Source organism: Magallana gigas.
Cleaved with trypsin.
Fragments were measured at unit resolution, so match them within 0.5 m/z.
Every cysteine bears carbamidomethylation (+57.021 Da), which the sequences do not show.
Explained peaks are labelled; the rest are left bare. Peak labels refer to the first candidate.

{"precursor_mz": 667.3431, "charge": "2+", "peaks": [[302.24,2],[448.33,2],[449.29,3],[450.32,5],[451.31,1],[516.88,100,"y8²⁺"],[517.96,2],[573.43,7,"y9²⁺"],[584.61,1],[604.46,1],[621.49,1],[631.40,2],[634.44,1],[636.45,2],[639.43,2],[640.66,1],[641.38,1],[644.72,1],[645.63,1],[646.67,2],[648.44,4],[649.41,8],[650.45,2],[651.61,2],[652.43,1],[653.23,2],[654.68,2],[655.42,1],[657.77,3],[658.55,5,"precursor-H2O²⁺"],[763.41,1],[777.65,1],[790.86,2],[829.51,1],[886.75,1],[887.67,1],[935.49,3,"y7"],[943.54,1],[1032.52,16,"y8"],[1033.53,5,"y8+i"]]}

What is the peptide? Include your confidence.
GMIPPFWNPFK
Confidence: 0.95

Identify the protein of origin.
Amine oxidase (CGI_10013297, K1PHG2), residues 104 to 114; it is shared, with other genes numbering 1.